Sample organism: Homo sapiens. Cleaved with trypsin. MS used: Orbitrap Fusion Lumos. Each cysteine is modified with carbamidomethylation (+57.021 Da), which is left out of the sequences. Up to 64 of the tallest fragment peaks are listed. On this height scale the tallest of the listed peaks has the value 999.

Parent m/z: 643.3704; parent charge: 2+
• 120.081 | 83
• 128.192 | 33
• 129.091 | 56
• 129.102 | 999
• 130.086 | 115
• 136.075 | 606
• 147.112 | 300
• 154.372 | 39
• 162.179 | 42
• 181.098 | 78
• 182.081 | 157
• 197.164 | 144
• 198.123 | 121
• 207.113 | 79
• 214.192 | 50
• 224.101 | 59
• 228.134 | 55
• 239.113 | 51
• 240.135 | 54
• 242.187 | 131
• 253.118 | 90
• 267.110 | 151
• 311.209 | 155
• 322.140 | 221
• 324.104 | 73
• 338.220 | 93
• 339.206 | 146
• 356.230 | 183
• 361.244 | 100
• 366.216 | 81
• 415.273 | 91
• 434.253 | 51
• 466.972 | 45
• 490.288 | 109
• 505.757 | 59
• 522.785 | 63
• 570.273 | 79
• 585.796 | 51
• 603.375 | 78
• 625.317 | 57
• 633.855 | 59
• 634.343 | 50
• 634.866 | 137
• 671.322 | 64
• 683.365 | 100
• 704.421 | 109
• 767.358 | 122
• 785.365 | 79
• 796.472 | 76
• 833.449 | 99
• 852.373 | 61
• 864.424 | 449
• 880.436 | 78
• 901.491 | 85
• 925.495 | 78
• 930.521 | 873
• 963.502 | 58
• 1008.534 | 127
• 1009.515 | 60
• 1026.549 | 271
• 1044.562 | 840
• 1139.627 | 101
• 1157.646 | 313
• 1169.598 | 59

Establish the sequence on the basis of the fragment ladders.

The precursor, m/z 643.3704 with charge state 2+, has neutral mass 1284.726 Da.

In the y series, reading runs from the C-terminus and begins at water plus a proton (19.018):
y1 147.112: +128.094 = K
y3 361.244: +214.132 = a gap that fits L/I + T (order open)
y4 490.288: +129.044 = E
y5 603.375: +113.087 = L/I
y6 704.421: +101.046 = T
y7 833.449: +129.028 = E
y8 930.521: +97.072 = P
y9 1044.562: +114.041 = N
y10 1157.646: +113.084 = L/I
Delta (MH+ - last y): 128.09 = K

Starting from a proton (1.007), the b series reads from the N-terminus:
b2 242.187: +241.180 = a gap that fits K + L/I (order open)
b3 356.230: +114.043 = N
b? 683.365: +327.135 = a stretch of undetermined residues
b? 925.495: +242.130 = a gap that fits E + L/I, or K + N (order open)
b? 1026.549: +101.054 = T
b? 1139.627: +113.078 = L/I
From the final b ion to the full peptide (MH+, water subtracted): 128.10 = K

Peptide: KINPETLETIK | calculated mass: 1284.729 Da. Caveat: nothing in these steps tells L from I.

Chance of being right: 99%
Peak identities: 129.102 is y1-H2O, 930.521 is y8, 1044.562 is y9, 1157.646 is y10, 147.112 is y1, 1026.549 is b9, 356.230 is b3, 339.206 is b3-NH3, 634.866 is prec-NH3 2+, 242.187 is b2, 1008.534 is b9-H2O, 130.086 is y1-NH3, 704.421 is y6, 490.288 is y4, 1139.627 is b10, 361.244 is y3, 683.365 is b6, 833.449 is y7, 338.220 is b3-H2O, 925.495 is b8, 603.375 is y5, 796.472 is b7, 522.785 is y9 2+, 1009.515 is b9-NH3, 228.134 is internal IN, 214.192 is a2